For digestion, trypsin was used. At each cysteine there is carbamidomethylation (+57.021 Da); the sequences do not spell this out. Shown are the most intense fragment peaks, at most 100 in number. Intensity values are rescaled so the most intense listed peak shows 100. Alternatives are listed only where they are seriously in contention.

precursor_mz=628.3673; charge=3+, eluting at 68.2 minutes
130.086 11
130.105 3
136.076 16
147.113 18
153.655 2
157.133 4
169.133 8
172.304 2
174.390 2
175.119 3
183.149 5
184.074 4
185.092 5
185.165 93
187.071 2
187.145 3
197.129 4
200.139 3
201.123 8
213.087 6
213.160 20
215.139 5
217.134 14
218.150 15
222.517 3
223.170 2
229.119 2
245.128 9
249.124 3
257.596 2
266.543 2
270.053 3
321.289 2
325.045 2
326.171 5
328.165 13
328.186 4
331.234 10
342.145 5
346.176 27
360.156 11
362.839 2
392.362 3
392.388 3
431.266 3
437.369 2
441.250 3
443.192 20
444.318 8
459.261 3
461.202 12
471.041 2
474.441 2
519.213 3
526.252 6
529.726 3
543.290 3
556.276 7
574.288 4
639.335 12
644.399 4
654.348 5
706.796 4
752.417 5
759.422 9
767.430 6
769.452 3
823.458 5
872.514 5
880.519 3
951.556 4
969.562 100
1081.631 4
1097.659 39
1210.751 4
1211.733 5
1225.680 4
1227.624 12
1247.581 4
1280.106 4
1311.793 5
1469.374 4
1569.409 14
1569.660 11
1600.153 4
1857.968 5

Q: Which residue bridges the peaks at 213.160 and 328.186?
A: Gap: 115.026 | Match: aspartate (D) | Residue mass: 115.027

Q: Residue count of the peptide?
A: 17 amino acid residues.

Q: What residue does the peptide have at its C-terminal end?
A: Lysine (K)

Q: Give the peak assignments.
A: 147.113 = y1 +K; 218.150 = y2 +A; 331.234 = y3 +L; 444.318 = y4 +L; 644.399 = y6 +AE; 759.422 = y7 +D; 872.514 = y8 +I; 969.562 = y9 +P; 1097.659 = y10 +K; 1210.751 = y11 +I; 1311.793 = y12 +T; 213.160 = b2 +VI; 328.186 = b3 +D; 130.086 = y1-NH3; 200.139 = y2-H2O; 201.123 = y2-NH3; 951.556 = y9-H2O; 769.452 = y14-H2O^2+; 185.165 = a2; 185.092 = int. DP-CO; 187.071 = int. DA; 187.145 = int. TI-CO; 197.129 = int. TI-H2O; 213.087 = int. DP; 215.139 = int. TI; 217.134 = int. PF-CO; 229.119 = int. ID; 245.128 = int. PF; 249.124 = int. FT; 326.171 = int. IDP; 328.165 = int. PFT-H2O; 346.176 = int. PFT; 360.156 = int. DPF; 459.261 = int. PFTI; 461.202 = int. DPFT; 526.252 = int. PIDAE; 639.335 = int. PIDAEL

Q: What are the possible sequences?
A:
1. VIDPFTIKPIDAELLAK: near certain, 99%

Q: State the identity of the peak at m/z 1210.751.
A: m/z: 1210.751 | Ion: y11 | Description: the last 11 residues (IKPIDAELLAK), charge 1+

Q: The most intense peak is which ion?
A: It is y9 at m/z 969.562: the last 9 residues (PIDAELLAK), charge 1+.

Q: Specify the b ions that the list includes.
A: b2 and b3.